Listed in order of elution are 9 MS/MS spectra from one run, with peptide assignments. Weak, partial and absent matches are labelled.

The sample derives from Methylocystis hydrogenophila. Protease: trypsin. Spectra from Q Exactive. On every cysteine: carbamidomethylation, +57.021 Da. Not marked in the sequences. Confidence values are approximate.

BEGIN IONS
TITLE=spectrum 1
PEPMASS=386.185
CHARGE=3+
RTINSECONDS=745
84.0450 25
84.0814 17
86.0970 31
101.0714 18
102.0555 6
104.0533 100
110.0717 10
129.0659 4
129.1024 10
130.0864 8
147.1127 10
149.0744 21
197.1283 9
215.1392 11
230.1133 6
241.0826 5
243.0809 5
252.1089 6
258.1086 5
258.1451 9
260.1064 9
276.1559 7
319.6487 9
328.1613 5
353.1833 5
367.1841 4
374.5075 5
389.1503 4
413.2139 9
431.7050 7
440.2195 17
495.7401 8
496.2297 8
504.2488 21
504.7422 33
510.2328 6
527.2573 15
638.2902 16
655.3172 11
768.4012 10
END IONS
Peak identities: 84.05 imm(E-H2O), 84.08 imm(K-NH3), 86.10 imm(L/I), 101.07 imm(Q), 102.06 imm(E), 104.05 imm(M), 110.07 imm(H), 129.10 y_1-H2O, 130.09 y_1-NH3, 147.11 y_1, 230.11 internal-QE-CO, 243.08 b_2-NH3, 252.11 internal-NH, 258.11 internal-QE, 258.15 y_2-H2O, 260.11 b_2, 276.16 y_2, 319.65 y_5-NH3++, 328.16 y_5++, 389.15 b_3, 413.21 y_3, 440.22 y_7-H2O++, 504.25 y_8-H2O++, 504.74 y_8-NH3++, 510.23 y_4-NH3, 527.26 y_4, 638.29 y_5-NH3, 655.32 y_5, 768.40 y_6
Plausible peptides:
1) MQELQNHEK (secure, 99%)
Theoretical neutral mass: 1155.5343 Da; Residues the ladder does not order: M1-Q2

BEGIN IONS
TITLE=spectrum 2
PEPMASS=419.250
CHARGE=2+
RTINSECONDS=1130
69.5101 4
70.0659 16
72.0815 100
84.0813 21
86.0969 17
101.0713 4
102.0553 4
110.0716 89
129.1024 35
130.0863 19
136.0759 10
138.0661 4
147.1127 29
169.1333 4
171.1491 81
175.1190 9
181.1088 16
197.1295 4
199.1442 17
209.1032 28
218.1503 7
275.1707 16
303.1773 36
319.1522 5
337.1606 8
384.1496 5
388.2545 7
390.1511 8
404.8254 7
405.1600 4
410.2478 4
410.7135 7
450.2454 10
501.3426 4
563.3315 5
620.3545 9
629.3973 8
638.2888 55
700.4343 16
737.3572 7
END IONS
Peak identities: 84.08 imm(K-NH3), 86.10 imm(L/I), 101.07 imm(Q), 110.07 imm(H), 129.10 y_1-H2O, 130.09 y_1-NH3, 147.11 y_1, 181.11 a_2, 209.10 b_2, 218.15 y_2, 275.17 y_3, 319.15 b_3-H2O, 337.16 b_3, 388.25 y_4, 410.25 parent-H2O++, 450.25 b_4, 501.34 y_5, 563.33 b_5, 620.35 b_6, 629.40 y_6, 700.43 y_7
Plausible peptides:
1) HAQLLGAK (uncertain, 60%)
2) HAQILGAK (outside chance, 35%)

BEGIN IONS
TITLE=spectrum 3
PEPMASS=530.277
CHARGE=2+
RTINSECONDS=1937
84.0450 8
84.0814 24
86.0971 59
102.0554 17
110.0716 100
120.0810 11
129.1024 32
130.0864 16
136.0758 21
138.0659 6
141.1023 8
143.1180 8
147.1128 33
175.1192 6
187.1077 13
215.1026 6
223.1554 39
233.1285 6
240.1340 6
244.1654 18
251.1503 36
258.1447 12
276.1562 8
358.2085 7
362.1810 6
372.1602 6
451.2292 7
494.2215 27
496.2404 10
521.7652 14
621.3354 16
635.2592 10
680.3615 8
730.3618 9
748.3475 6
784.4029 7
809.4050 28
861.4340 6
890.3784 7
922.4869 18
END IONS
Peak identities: 84.05 imm(E-H2O), 84.08 imm(K-NH3), 86.10 imm(L/I), 102.06 imm(E), 110.07 imm(H), 129.10 y_1-H2O, 130.09 y_1-NH3, 136.08 imm(Y), 147.11 y_1, 223.16 a_2, 251.15 b_2, 258.14 y_2-H2O, 276.16 y_2, 362.18 b_3-H2O, 451.23 b_4, 496.24 y_4, 521.77 parent-NH3++, 621.34 b_6, 680.36 y_6, 784.40 b_7, 809.41 y_7, 922.49 y_8
Plausible peptides:
1) HLEALGYEK (secure, 99%)
Theoretical neutral mass: 1058.5397 Da; Residues the ladder does not order: none

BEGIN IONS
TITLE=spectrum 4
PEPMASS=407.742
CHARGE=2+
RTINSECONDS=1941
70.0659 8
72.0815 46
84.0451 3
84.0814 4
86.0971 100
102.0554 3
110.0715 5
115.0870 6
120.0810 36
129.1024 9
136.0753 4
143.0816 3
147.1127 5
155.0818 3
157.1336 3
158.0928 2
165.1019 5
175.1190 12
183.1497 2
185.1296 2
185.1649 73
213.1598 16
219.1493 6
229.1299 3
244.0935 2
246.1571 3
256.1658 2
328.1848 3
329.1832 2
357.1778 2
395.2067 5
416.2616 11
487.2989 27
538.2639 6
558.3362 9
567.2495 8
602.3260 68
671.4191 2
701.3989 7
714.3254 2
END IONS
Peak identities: 72.08 imm(V), 86.10 imm(L/I), 157.13 internal-IA-CO, 158.09 y_1-NH3, 175.12 y_1, 185.13 internal-IA, 185.16 a_2, 213.16 b_2, 229.13 y_2-NH3, 244.09 internal-DAG, 246.16 y_2, 328.18 b_3, 357.18 internal-DAGI, 416.26 y_4, 487.30 y_5, 602.33 y_6, 701.40 y_7
Plausible peptides:
1) LVDAGIAR (secure, 99%)
Theoretical neutral mass: 813.4709 Da; Residues the ladder does not order: G5-I6

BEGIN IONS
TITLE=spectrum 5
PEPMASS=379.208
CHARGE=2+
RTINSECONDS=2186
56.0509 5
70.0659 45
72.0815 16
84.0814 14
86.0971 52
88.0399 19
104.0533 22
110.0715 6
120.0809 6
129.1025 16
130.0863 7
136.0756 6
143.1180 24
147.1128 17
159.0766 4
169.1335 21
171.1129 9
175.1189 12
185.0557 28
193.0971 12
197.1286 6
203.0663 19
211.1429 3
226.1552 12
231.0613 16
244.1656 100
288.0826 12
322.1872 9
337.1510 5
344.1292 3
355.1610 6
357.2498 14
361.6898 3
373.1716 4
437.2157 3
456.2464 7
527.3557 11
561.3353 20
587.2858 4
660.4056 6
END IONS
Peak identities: 70.07 imm(P), 84.08 imm(K-NH3), 86.10 imm(L/I), 88.04 a_1, 129.10 y_1-H2O, 130.09 y_1-NH3, 143.12 internal-GI-CO, 147.11 y_1, 171.11 internal-GI, 203.07 a_2, 211.14 internal-IP, 226.16 y_2-H2O, 231.06 b_2, 244.17 y_2, 288.08 b_3, 357.25 y_3, 527.36 y_5
Plausible peptides:
1) DDGIIPK (secure, 99%)
Theoretical neutral mass: 756.4018 Da; Residues the ladder does not order: none

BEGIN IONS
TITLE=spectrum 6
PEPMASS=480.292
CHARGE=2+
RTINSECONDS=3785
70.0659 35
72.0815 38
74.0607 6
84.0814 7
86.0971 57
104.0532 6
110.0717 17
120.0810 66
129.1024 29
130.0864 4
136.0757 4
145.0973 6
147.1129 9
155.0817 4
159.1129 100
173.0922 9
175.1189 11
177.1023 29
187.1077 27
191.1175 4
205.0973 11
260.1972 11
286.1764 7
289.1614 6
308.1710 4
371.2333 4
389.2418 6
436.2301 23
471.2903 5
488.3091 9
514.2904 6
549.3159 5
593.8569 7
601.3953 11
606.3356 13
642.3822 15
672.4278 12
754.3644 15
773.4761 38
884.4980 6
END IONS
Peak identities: 72.08 imm(V), 74.06 imm(T), 84.08 imm(K-NH3), 86.10 imm(L/I), 129.10 y_1-H2O, 130.09 y_1-NH3, 145.10 internal-TA-CO, 147.11 y_1, 155.08 internal-TA-H2O, 159.11 a_2, 173.09 internal-TA, 187.11 b_2, 260.20 y_2, 286.18 internal-TAL, 371.23 y_3-H2O, 389.24 y_3, 471.29 parent-H2O++, 488.31 y_4, 601.40 y_5, 672.43 y_6, 773.48 y_7
Plausible peptides:
1) SVTALVELK (secure, 99%)
Theoretical neutral mass: 958.5699 Da; Residues the ladder does not order: S1-V2

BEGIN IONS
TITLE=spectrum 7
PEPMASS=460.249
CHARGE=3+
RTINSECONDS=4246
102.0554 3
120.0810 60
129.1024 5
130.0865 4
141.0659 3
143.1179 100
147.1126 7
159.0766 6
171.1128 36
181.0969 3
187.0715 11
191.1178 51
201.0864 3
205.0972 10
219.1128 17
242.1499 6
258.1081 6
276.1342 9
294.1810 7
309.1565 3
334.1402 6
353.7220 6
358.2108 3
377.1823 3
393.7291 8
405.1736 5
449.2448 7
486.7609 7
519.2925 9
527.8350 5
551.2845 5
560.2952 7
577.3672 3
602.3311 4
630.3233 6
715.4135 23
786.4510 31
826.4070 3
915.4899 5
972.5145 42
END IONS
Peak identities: 102.06 imm(E), 120.08 imm(F), 129.10 y_1-H2O, 130.09 y_1-NH3, 143.12 a_2, 147.11 y_1, 159.08 internal-GE-CO, 171.11 b_2, 187.07 internal-GE, 191.12 internal-AF-CO, 201.09 internal-EA, 205.10 internal-FG, 219.11 internal-AF, 242.15 b_3, 258.11 internal-GEA, 276.13 internal-QF, 294.18 y_2, 334.14 internal-FGE, 358.21 y_6-H2O++, 393.73 y_7-H2O++, 405.17 internal-AFGE, 486.76 y_9-H2O++, 519.29 y_4, 560.30 y_10-H2O++, 602.33 y_5-H2O, 715.41 y_6-H2O, 786.45 y_7-H2O, 915.49 y_8-H2O, 972.51 y_9-H2O
Plausible peptides:
1) AVAFGEALTPQFK (probable, 90%)
Theoretical neutral mass: 1377.7293 Da; Residues the ladder does not order: A1-V2, F4-T9, P10-Q11

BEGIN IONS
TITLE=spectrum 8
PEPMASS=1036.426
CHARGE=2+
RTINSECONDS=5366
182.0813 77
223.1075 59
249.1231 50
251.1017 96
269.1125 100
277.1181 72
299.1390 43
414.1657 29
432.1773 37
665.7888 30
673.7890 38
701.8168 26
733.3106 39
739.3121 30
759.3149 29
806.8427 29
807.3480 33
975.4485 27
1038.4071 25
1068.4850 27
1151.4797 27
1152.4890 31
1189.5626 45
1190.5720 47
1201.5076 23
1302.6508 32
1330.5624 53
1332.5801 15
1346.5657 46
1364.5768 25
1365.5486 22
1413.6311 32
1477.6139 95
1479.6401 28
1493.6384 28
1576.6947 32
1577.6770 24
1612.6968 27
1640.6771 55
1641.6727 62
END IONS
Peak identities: 182.08 y_1, 249.12 a_2, 251.10 y_2-H2O, 269.11 y_2, 277.12 b_2, 414.17 y_3-H2O, 432.18 y_3, 673.79 b_11++, 739.31 b_12++, 759.31 b_6, 1346.57 b_11, 1477.61 b_12, 1640.68 b_13, 1641.67 b_13 iso1
Plausible peptides:
1) FEM(ox)TPHPVEFDMYYSY (favoured, 80%)
2) FEMTPHPVEFDM(ox)YYSY (outside chance, 5%)
3) something unlisted (outside chance, 15%)

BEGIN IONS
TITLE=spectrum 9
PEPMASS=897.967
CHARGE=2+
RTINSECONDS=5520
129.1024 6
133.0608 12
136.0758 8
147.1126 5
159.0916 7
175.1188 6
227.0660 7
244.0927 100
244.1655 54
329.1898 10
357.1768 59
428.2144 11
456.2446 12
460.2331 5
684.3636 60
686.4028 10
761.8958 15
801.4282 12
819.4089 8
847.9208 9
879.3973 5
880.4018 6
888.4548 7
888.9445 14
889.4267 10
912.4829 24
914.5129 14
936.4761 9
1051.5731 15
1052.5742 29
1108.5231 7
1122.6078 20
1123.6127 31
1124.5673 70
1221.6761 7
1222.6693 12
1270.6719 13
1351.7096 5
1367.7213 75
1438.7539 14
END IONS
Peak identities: 129.10 y_1-H2O, 147.11 y_1, 227.07 b_2-NH3, 244.09 b_2, 244.17 y_2, 357.18 b_3, 428.21 b_4, 456.24 y_4, 684.36 y_12++, 1270.67 y_11, 1367.72 y_12, 1438.75 y_13
Plausible peptides:
1) DQIAPPTINFLEPDPK (probable, 90%)
Theoretical neutral mass: 1793.9200 Da; Residues the ladder does not order: D1-Q2, P6-E12, P13-D14